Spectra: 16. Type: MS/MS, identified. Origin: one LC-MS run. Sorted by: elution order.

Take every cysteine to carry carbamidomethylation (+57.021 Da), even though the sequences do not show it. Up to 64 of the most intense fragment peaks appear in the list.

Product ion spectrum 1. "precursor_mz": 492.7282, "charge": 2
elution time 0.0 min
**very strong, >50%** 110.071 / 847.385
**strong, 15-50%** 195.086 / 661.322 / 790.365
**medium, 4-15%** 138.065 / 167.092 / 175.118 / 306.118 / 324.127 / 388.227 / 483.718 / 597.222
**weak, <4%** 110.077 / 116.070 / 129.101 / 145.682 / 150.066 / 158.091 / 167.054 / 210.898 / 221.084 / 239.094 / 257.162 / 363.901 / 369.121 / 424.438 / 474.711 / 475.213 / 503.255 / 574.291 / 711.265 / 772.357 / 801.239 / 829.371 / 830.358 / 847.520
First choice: HGESADNVR
Probability: 0.99
Modified residues: none
Share of listed intensity explained: 92%
Fragment matches: 175.118 -> y1, 388.227 -> y3, 503.255 -> y4, 574.291 -> y5, 661.322 -> y6, 790.365 -> y7, 847.385 -> y8, 195.086 -> b2, 324.127 -> b3, 597.222 -> b6, 711.265 -> b7, 158.091 -> y1-NH3, 257.162 -> y2-NH3, 772.357 -> y7-H2O, 829.371 -> y8-H2O, 830.358 -> y8-NH3, 306.118 -> b3-H2O, 167.092 -> a2, 483.718 -> prec-H2O^2+, 110.071 -> immonium H

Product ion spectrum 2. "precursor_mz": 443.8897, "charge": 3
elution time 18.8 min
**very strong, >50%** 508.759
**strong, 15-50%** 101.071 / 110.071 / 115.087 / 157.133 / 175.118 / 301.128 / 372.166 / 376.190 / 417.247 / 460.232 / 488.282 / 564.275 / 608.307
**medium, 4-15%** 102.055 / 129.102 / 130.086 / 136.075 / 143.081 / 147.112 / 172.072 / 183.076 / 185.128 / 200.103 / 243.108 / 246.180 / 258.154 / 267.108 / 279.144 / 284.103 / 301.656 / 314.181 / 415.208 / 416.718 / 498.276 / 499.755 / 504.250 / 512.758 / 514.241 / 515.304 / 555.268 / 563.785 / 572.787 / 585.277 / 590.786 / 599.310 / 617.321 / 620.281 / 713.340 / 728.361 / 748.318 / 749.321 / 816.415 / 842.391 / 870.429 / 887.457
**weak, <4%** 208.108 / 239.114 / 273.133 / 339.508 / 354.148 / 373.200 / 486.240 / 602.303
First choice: AAYHAAQEAGNVK
Probability: 0.99
Modified residues: none
Share of listed intensity explained: 45%
Fragment matches: 147.112 -> y1, 246.180 -> y2, 417.247 -> y4, 488.282 -> y5, 617.321 -> y6, 373.200 -> y7^2+, 816.415 -> y8, 887.457 -> y9, 512.758 -> y10^2+, 143.081 -> b2, 514.241 -> b5, 585.277 -> b6, 713.340 -> b7, 842.391 -> b8, 129.102 -> y1-H2O, 130.086 -> y1-NH3, 599.310 -> y6-H2O, 728.361 -> y7-NH3, 870.429 -> y9-NH3, 504.250 -> y10-NH3^2+, 115.087 -> a2, 243.108 -> internal-AGN, 372.166 -> internal-AYH, 101.071 -> immonium Q, 102.055 -> immonium E, 110.071 -> immonium H, 136.075 -> immonium Y

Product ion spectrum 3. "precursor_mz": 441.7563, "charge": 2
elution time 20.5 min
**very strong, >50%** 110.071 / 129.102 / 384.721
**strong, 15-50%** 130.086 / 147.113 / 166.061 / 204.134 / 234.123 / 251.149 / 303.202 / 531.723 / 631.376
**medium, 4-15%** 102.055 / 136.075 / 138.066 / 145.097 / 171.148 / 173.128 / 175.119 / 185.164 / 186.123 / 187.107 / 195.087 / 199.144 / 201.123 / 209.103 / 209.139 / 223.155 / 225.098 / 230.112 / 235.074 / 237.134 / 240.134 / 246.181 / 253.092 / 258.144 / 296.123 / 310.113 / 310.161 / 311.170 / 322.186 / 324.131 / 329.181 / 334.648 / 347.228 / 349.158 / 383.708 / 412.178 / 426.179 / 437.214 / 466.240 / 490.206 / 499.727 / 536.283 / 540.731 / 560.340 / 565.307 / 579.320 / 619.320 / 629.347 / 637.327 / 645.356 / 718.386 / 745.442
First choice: HGELVTVK
Probability: 0.99
Modified residues: none
Share of listed intensity explained: 39%
Fragment matches: 147.113 -> y1, 246.181 -> y2, 347.228 -> y3, 745.442 -> y7, 195.087 -> b2, 324.131 -> b3, 437.214 -> b4, 536.283 -> b5, 637.327 -> b6, 129.102 -> y1-H2O, 130.086 -> y1-NH3, 619.320 -> b6-H2O, 310.161 -> b6-H2O^2+, 718.386 -> b7-H2O, 102.055 -> immonium E, 110.071 -> immonium H

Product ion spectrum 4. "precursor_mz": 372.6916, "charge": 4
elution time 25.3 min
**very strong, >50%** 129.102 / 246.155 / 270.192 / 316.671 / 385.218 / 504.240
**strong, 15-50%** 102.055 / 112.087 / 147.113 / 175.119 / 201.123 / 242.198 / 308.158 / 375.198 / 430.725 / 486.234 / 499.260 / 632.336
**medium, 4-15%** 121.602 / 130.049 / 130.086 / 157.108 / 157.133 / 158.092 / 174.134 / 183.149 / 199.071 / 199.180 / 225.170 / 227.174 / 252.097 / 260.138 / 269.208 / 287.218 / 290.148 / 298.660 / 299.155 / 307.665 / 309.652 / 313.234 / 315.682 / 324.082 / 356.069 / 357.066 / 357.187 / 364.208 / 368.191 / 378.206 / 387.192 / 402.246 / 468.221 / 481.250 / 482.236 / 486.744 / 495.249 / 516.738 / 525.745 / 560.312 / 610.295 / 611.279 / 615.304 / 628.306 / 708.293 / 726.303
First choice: RLDNEDIKEEAR
Probability: 0.99
Modified residues: none
Share of listed intensity explained: 68%
Fragment matches: 175.119 -> y1, 246.155 -> y2, 375.198 -> y3, 504.240 -> y4, 632.336 -> y5, 316.671 -> y5^2+, 430.725 -> y7^2+, 495.249 -> y8^2+, 270.192 -> b2, 385.218 -> b3, 499.260 -> b4, 628.306 -> b5, 157.108 -> y1-H2O, 158.092 -> y1-NH3, 357.187 -> y3-H2O, 486.234 -> y4-H2O, 615.304 -> y5-NH3, 307.665 -> y5-H2O^2+, 308.158 -> y5-NH3^2+, 364.208 -> y6-H2O^2+, 481.250 -> b4-H2O, 482.236 -> b4-NH3, 610.295 -> b5-H2O, 611.279 -> b5-NH3, 726.303 -> b6-NH3, 242.198 -> a2, 368.191 -> prec-H2O^4+, 102.055 -> immonium E, 112.087 -> immonium R-NH3

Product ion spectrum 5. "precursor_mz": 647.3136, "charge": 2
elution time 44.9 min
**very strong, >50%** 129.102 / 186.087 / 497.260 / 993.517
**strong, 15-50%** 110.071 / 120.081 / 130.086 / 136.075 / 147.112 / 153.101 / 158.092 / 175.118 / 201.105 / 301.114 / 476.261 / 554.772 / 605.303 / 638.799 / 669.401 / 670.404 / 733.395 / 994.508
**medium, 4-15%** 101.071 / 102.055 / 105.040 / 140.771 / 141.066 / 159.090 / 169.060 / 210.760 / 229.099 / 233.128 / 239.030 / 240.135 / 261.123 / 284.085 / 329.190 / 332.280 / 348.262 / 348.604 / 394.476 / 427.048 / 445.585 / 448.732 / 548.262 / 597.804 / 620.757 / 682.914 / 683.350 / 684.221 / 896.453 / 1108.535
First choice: NADPYKEFGPR
Probability: 0.99
Modified residues: none
Share of listed intensity explained: 59%
Species: Marchantia polymorpha
Fragment matches: 175.118 -> y1, 329.190 -> y3, 476.261 -> y4, 605.303 -> y5, 733.395 -> y6, 896.453 -> y7, 448.732 -> y7^2+, 993.517 -> y8, 497.260 -> y8^2+, 1108.535 -> y9, 554.772 -> y9^2+, 186.087 -> b2, 301.114 -> b3, 169.060 -> b2-NH3, 284.085 -> b3-NH3, 158.092 -> a2, 638.799 -> prec-NH3^2+, 233.128 -> internal-PY-CO, 261.123 -> internal-PY, 102.055 -> immonium E, 120.081 -> immonium F, 136.075 -> immonium Y

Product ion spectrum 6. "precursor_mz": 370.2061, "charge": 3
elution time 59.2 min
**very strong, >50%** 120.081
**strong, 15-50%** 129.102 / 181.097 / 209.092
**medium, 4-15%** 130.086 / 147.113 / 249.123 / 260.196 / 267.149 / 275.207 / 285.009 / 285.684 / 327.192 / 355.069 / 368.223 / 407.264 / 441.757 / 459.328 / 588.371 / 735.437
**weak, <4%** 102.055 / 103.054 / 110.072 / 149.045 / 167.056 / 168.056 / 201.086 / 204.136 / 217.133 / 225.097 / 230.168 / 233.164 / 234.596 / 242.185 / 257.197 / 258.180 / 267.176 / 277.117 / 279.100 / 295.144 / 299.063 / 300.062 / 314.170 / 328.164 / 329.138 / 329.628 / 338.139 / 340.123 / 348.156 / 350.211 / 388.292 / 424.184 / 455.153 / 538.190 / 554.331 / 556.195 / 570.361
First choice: EPFFEAIKK
Probability: 0.99
Modified residues: none
Share of listed intensity explained: 73%
Fragment matches: 147.113 -> y1, 275.207 -> y2, 388.292 -> y3, 459.328 -> y4, 230.168 -> y4^2+, 588.371 -> y5, 735.437 -> y6, 368.223 -> y6^2+, 441.757 -> y7^2+, 327.192 -> y8^3+, 129.102 -> y1-H2O, 130.086 -> y1-NH3, 257.197 -> y2-H2O, 258.180 -> y2-NH3, 570.361 -> y5-H2O, 285.684 -> y5-H2O^2+, 209.092 -> b2-H2O, 102.055 -> a1, 201.086 -> internal-EA, 242.185 -> internal-IK, 249.123 -> internal-FE-CO, 267.149 -> internal-FF-CO, 277.117 -> internal-FE, 295.144 -> internal-FF, 314.170 -> internal-EAI, 348.156 -> internal-FEA, 424.184 -> internal-FFE, 120.081 -> immonium F
Looks chimeric with: DSHDTFFLK (3+, m/z 370.51): 260.196 -> y2, 340.123 -> b3, 407.264 -> y3, 455.153 -> b4, 554.331 -> y4, 556.195 -> b5

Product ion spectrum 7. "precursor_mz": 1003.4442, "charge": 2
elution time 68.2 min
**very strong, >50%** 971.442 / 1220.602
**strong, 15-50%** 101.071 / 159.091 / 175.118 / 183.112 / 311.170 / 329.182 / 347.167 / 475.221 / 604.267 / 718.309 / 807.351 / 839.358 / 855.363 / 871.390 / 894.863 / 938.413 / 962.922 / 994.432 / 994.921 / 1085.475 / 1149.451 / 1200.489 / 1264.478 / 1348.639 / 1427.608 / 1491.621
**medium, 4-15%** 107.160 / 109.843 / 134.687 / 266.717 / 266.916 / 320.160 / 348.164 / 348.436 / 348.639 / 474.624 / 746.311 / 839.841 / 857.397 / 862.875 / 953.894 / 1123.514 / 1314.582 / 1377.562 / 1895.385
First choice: VTQWNLDFM[Oxidation]HNEQGDR
Probability: 0.99
Modified residues: oxidation on M9
Share of listed intensity explained: 68%
Species: Marchantia polymorpha
Fragment matches: 175.118 -> y1, 347.167 -> y3, 475.221 -> y4, 604.267 -> y5, 718.309 -> y6, 855.363 -> y7, 1149.451 -> y9, 1264.478 -> y10, 1377.562 -> y11, 1491.621 -> y12, 746.311 -> y12^2+, 839.358 -> y13^2+, 953.894 -> y15^2+, 329.182 -> b3, 857.397 -> b7, 1085.475 -> y9-CH4SO, 1200.489 -> y10-CH4SO, 807.351 -> y13-CH4SO^2+, 894.863 -> y14-NH3^2+, 183.112 -> b2-H2O, 311.170 -> b3-H2O, 971.442 -> prec-CH4SO^2+, 994.432 -> prec-H2O^2+, 994.921 -> prec-NH3^2+, 101.071 -> immonium Q, 159.091 -> immonium W

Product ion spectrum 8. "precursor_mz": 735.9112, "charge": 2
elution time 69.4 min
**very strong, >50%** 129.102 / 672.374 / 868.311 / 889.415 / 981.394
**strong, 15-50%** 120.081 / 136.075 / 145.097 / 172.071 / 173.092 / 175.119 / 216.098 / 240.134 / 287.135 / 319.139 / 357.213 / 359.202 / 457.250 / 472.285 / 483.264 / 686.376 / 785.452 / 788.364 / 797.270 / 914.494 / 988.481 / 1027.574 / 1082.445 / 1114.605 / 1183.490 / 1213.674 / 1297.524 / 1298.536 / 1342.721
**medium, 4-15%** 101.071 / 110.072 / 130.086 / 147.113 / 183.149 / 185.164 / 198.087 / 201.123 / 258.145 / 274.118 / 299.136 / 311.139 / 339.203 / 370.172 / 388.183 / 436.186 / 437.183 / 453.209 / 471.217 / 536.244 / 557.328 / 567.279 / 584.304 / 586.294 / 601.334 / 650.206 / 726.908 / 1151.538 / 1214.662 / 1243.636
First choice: KEVSLEIAELPSR
Probability: 0.99
Modified residues: none
Share of listed intensity explained: 30%
Species: Marchantia polymorpha
Fragment matches: 175.119 -> y1, 359.202 -> y3, 472.285 -> y4, 601.334 -> y5, 672.374 -> y6, 785.452 -> y7, 914.494 -> y8, 1027.574 -> y9, 1114.605 -> y10, 1213.674 -> y11, 1342.721 -> y12, 258.145 -> b2, 357.213 -> b3, 557.328 -> b5, 686.376 -> b6, 584.304 -> y5-NH3, 240.134 -> b2-H2O, 339.203 -> b3-H2O, 726.908 -> prec-H2O^2+

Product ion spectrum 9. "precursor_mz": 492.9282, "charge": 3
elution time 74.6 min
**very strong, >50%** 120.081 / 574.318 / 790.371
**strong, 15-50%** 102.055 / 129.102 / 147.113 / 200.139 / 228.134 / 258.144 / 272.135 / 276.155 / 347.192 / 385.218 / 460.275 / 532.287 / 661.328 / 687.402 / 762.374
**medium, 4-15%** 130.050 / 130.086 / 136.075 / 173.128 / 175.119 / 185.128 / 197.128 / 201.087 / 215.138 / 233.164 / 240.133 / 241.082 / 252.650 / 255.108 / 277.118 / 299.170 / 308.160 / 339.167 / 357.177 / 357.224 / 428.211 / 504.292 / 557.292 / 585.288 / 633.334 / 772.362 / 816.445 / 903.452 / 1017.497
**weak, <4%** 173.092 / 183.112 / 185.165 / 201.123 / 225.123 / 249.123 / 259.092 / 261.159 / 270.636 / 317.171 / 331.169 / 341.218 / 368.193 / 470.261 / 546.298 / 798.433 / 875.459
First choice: DRIFEEINIAEK
Probability: 0.99
Modified residues: none
Share of listed intensity explained: 91%
Fragment matches: 147.113 -> y1, 276.155 -> y2, 347.192 -> y3, 460.275 -> y4, 574.318 -> y5, 687.402 -> y6, 816.445 -> y7, 272.135 -> b2, 385.218 -> b3, 532.287 -> b4, 661.328 -> b5, 331.169 -> b5^2+, 790.371 -> b6, 903.452 -> b7, 1017.497 -> b8, 129.102 -> y1-H2O, 130.086 -> y1-NH3, 258.144 -> y2-H2O, 557.292 -> y5-NH3, 798.433 -> y7-H2O, 255.108 -> b2-NH3, 368.193 -> b3-NH3, 772.362 -> b6-H2O, 357.224 -> a3, 504.292 -> a4, 633.334 -> a5, 762.374 -> a6, 875.459 -> a7, 173.092 -> internal-AE-CO, 185.128 -> internal-IA, 200.139 -> internal-IN-CO, 201.087 -> internal-AE, 228.134 -> internal-IN, 233.164 -> internal-IF-CO, 241.082 -> internal-EE-H2O, 249.123 -> internal-FE-CO, 259.092 -> internal-EE, 261.159 -> internal-IF, 277.118 -> internal-FE, 299.170 -> internal-NIA, 339.167 -> internal-EIN-H2O, 341.218 -> internal-INI, 357.177 -> internal-EIN, 428.211 -> internal-NIAE, 470.261 -> internal-EINI, 546.298 -> internal-RIFE, 102.055 -> immonium E, 120.081 -> immonium F

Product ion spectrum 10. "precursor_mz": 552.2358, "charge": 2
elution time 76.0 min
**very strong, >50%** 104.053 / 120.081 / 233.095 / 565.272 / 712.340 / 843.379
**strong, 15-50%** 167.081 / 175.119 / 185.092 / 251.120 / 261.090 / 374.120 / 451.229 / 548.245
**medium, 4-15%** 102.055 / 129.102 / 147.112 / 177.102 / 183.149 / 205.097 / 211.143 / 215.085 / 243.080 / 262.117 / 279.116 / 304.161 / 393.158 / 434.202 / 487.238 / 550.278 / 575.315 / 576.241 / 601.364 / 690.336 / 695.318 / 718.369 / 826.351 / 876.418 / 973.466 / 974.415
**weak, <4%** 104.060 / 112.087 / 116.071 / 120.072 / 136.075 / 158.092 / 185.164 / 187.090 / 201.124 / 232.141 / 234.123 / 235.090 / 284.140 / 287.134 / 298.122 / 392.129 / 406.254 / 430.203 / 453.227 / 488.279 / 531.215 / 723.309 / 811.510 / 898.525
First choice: EMMFNFER
Probability: 0.99
Modified residues: none
Share of listed intensity explained: 74%
Species: Marchantia polymorpha
Fragment matches: 175.119 -> y1, 304.161 -> y2, 451.229 -> y3, 565.272 -> y4, 712.340 -> y5, 843.379 -> y6, 974.415 -> y7, 261.090 -> b2, 392.129 -> b3, 158.092 -> y1-NH3, 287.134 -> y2-NH3, 434.202 -> y3-NH3, 548.245 -> y4-NH3, 695.318 -> y5-NH3, 826.351 -> y6-NH3, 243.080 -> b2-H2O, 374.120 -> b3-H2O, 102.055 -> a1, 233.095 -> a2, 234.123 -> internal-FN-CO, 251.120 -> internal-MF-CO, 262.117 -> internal-FN, 279.116 -> internal-MF, 393.158 -> internal-MFN, 104.053 -> immonium M, 112.087 -> immonium R-NH3, 120.081 -> immonium F
Looks chimeric with: MPWDTLEGR (2+, m/z 552.76): 232.141 -> y2, 575.315 -> y5, 690.336 -> y6, 876.418 -> y7, 973.466 -> y8

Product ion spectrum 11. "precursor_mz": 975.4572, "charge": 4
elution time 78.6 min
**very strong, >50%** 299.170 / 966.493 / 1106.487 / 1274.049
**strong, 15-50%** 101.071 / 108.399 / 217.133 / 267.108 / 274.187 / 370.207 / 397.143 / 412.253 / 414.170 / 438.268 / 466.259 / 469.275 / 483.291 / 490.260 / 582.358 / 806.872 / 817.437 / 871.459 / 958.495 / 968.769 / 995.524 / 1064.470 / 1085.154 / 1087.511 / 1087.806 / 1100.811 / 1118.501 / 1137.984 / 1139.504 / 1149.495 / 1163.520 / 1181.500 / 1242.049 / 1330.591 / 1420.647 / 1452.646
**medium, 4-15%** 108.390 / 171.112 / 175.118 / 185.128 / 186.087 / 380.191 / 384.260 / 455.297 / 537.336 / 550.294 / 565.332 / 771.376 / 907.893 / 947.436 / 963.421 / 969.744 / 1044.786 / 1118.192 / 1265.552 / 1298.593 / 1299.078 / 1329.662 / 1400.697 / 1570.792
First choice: IGQLAVGGAGGNPFLGQSM[Oxidation]GQQSDHSM[Oxidation]HTADVIDSEVR
Probability: 0.90
Modified residues: oxidation on M19 and oxidation on M27
Share of listed intensity explained: 67%
Fragment matches: 175.118 -> y1, 274.187 -> y2, 490.260 -> y4, 817.437 -> y7, 806.872 -> y14^2+, 907.893 -> y16^2+, 1064.470 -> y19^2+, 1137.984 -> y20^2+, 1181.500 -> y21^2+, 1274.049 -> y23^2+, 1330.591 -> y24^2+, 1452.646 -> y26^2+, 968.769 -> y26^3+, 1044.786 -> y29^3+, 1106.487 -> y32^3+, 1139.504 -> y33^3+, 171.112 -> b2, 299.170 -> b3, 412.253 -> b4, 483.291 -> b5, 582.358 -> b6, 995.524 -> b12, 1087.511 -> y10-NH3, 963.421 -> y17-NH3^2+, 1149.495 -> y21-CH4SO^2+, 1242.049 -> y23-CH4SO^2+, 1298.593 -> y24-CH4SO^2+, 1420.647 -> y26-CH4SO^2+, 466.259 -> b5-NH3, 565.332 -> b6-NH3, 384.260 -> a4, 455.297 -> a5, 185.128 -> internal-LA, 186.087 -> internal-GQ, 370.207 -> internal-GQLA, 101.071 -> immonium Q
Looks chimeric with: EHLGLAELESPTGDGGVLR (2+, m/z 975.50): 267.108 -> b2, 380.191 -> b3, 550.294 -> b5, 871.459 -> y9, 958.495 -> y10, 1329.662 -> y13, 1400.697 -> y14, 1570.792 -> y16

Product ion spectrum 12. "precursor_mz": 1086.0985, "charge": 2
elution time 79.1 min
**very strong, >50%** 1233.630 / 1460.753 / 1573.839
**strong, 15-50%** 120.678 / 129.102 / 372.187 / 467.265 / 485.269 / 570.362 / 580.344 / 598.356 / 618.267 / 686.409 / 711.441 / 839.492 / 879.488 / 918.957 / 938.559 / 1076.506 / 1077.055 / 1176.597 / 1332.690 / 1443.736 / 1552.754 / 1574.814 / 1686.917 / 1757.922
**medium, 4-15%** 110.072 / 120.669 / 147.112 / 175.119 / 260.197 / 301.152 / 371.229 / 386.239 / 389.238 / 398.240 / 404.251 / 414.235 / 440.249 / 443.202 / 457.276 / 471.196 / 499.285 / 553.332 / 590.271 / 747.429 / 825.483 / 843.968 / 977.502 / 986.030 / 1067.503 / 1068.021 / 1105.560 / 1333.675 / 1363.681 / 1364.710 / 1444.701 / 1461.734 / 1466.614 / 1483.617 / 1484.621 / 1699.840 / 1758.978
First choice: LSGGVAIIQVGAQTETELKEK
Probability: 0.99
Modified residues: none
Share of listed intensity explained: 64%
Species: Marchantia polymorpha
Fragment matches: 147.112 -> y1, 404.251 -> y3, 747.429 -> y6, 977.502 -> y8, 1105.560 -> y9, 1176.597 -> y10, 1233.630 -> y11, 1332.690 -> y12, 1460.753 -> y13, 1573.839 -> y14, 1686.917 -> y15, 843.968 -> y15^2+, 879.488 -> y16^2+, 986.030 -> y19^2+, 414.235 -> b5, 485.269 -> b6, 598.356 -> b7, 711.441 -> b8, 839.492 -> b9, 938.559 -> b10, 129.102 -> y1-H2O, 386.239 -> y3-H2O, 1443.736 -> y13-NH3, 467.265 -> b6-H2O, 580.344 -> b7-H2O, 457.276 -> a6, 570.362 -> a7, 301.152 -> internal-AQT, 371.229 -> internal-ELK, 398.240 -> internal-IQVG

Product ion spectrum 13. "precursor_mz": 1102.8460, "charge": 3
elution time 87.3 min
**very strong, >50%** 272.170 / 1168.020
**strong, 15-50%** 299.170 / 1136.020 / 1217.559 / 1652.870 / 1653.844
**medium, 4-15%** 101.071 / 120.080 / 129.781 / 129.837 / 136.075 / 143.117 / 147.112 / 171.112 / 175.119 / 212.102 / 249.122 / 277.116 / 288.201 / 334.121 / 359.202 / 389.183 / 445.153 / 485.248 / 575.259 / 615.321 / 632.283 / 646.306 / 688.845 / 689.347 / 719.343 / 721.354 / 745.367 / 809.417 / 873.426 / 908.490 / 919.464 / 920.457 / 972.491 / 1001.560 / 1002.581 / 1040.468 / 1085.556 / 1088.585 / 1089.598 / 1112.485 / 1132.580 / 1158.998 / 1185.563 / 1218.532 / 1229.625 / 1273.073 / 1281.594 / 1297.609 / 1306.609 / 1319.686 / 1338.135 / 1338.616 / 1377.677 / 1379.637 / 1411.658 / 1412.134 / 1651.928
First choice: VAQWM[Oxidation]LQVPGATSYMGCIGKDEFGQEM[Oxidation]IK
Probability: 0.90
Modified residues: oxidation on M5 and oxidation on M27
Share of listed intensity explained: 55%
Species: Marchantia polymorpha
Fragment matches: 147.112 -> y1, 721.354 -> y6, 1112.485 -> y9, 1297.609 -> y11, 1168.020 -> y21^2+, 1217.559 -> y22^2+, 1281.594 -> y23^2+, 1338.135 -> y24^2+, 1411.658 -> y25^2+, 171.112 -> b2, 299.170 -> b3, 485.248 -> b4, 632.283 -> b5, 745.367 -> b6, 873.426 -> b7, 972.491 -> b8, 1136.020 -> y21-CH4SO^2+, 1185.563 -> y22-CH4SO^2+, 1273.073 -> y23-NH3^2+, 1379.637 -> y25-CH4SO^2+, 908.490 -> b8-CH4SO, 143.117 -> a2, 249.122 -> internal-EF-CO, 277.116 -> internal-EF, 334.121 -> internal-WM[Oxidation], 389.183 -> internal-M[Oxidation]LQ, 575.259 -> internal-QWM[Oxidation]L, 101.071 -> immonium Q, 120.080 -> immonium F, 136.075 -> immonium Y

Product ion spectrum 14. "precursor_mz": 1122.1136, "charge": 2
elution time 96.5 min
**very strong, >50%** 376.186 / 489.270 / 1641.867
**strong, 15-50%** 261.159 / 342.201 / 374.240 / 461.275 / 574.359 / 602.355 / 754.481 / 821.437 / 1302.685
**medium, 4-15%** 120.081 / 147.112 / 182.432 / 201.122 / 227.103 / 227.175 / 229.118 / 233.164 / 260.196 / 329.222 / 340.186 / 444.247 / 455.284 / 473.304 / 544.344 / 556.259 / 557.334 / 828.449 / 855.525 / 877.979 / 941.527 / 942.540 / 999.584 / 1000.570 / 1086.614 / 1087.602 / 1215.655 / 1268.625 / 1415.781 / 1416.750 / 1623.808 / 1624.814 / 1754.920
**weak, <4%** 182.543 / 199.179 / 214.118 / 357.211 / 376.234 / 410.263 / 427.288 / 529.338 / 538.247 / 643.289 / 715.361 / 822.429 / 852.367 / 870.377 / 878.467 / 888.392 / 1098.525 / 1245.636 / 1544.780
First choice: FLDLLPEISESGSTPIAVNLK
Probability: 0.99
Modified residues: none
Share of listed intensity explained: 84%
Fragment matches: 147.112 -> y1, 260.196 -> y2, 374.240 -> y3, 473.304 -> y4, 544.344 -> y5, 754.481 -> y7, 855.525 -> y8, 999.584 -> y10, 1086.614 -> y11, 1215.655 -> y12, 1302.685 -> y13, 1415.781 -> y14, 1641.867 -> y16, 821.437 -> y16^2+, 877.979 -> y17^2+, 261.159 -> b2, 376.186 -> b3, 489.270 -> b4, 602.355 -> b5, 828.449 -> b7, 941.527 -> b8, 357.211 -> y3-NH3, 233.164 -> a2, 461.275 -> a4, 574.359 -> a5, 199.179 -> internal-LL-CO, 201.122 -> internal-IS, 214.118 -> internal-VN, 227.103 -> internal-PE, 227.175 -> internal-LL, 229.118 -> internal-LD, 340.186 -> internal-LPE, 342.201 -> internal-LDL, 455.284 -> internal-LDLL, 556.259 -> internal-PEISE, 643.289 -> internal-PEISES, 120.081 -> immonium F

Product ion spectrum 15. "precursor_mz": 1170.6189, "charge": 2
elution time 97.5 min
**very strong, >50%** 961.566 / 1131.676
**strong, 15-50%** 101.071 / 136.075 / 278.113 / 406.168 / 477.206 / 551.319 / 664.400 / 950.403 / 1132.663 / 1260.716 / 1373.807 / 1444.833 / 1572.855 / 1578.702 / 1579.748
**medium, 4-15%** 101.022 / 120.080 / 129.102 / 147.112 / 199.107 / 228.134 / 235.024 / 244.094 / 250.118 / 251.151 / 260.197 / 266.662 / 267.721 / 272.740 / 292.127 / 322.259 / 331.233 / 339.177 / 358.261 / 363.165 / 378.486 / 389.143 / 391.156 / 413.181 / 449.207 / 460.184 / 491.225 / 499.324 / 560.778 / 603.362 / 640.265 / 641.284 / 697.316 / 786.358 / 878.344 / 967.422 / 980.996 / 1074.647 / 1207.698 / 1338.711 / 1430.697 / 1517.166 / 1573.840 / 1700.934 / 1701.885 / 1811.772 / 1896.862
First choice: NYQAYQQALEGLPSIIGYAIK
Probability: 0.99
Modified residues: none
Share of listed intensity explained: 64%
Fragment matches: 147.112 -> y1, 260.197 -> y2, 331.233 -> y3, 551.319 -> y5, 664.400 -> y6, 961.566 -> y9, 1074.647 -> y10, 1131.676 -> y11, 1260.716 -> y12, 1373.807 -> y13, 1444.833 -> y14, 1700.934 -> y16, 278.113 -> b2, 406.168 -> b3, 477.206 -> b4, 640.265 -> b5, 967.422 -> b8, 129.102 -> y1-H2O, 389.143 -> b3-NH3, 460.184 -> b4-NH3, 950.403 -> b8-NH3, 250.118 -> a2, 292.127 -> internal-YQ, 363.165 -> internal-YQA, 491.225 -> internal-QAYQ, 101.071 -> immonium Q, 136.075 -> immonium Y

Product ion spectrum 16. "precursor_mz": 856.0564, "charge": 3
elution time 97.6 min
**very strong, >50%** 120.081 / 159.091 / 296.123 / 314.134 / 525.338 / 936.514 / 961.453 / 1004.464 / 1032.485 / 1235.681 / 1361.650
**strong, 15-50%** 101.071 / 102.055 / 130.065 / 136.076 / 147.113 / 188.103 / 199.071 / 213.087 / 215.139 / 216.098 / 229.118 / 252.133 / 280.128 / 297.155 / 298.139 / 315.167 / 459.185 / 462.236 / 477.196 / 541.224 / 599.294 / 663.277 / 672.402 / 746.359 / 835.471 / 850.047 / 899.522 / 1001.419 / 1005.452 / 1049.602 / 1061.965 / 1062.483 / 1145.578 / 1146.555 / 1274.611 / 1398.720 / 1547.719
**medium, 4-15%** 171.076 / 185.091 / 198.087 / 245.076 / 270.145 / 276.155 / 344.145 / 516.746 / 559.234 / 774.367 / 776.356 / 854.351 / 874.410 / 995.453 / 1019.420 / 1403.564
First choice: QSVEDPDTFWSEIASQFHWEK
Probability: 0.99
Modified residues: none
Share of listed intensity explained: 57%
Fragment matches: 147.113 -> y1, 276.155 -> y2, 462.236 -> y3, 599.294 -> y4, 746.359 -> y5, 874.410 -> y6, 961.453 -> y7, 1032.485 -> y8, 516.746 -> y8^2+, 1145.578 -> y9, 1274.611 -> y10, 1361.650 -> y11, 1547.719 -> y12, 774.367 -> y12^2+, 1004.464 -> y16^2+, 1061.965 -> y17^2+, 216.098 -> b2, 315.167 -> b3, 559.234 -> b5, 1019.420 -> b9, 995.453 -> y16-H2O^2+, 198.087 -> b2-H2O, 199.071 -> b2-NH3, 297.155 -> b3-H2O, 298.139 -> b3-NH3, 541.224 -> b5-H2O, 854.351 -> b8-H2O, 1001.419 -> b9-H2O, 1403.564 -> b12-H2O, 101.071 -> a1, 188.103 -> a2, 850.047 -> prec-H2O^3+, 229.118 -> internal-VE, 245.076 -> internal-ED, 344.145 -> internal-VED, 102.055 -> immonium E, 120.081 -> immonium F, 159.091 -> immonium W
Looks chimeric with: DPTYWLTYFPPLAK (2+, m/z 856.44): 213.087 -> b2, 314.134 -> b3, 477.196 -> b4, 525.338 -> y5, 663.277 -> b5, 672.402 -> y6, 776.356 -> b6, 835.471 -> y7, 936.514 -> y8, 1049.602 -> y9, 1235.681 -> y10

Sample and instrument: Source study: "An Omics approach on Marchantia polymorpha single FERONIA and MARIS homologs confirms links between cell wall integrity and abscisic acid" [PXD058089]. The sample analysed here came from Marchantia polymorpha. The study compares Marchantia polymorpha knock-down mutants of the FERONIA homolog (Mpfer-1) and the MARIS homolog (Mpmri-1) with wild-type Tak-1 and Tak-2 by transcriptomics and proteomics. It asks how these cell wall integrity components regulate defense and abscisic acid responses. Proteins were proteolysed with trypsin. Fragmentation by HCD; spectra measured on Q Exactive Plus.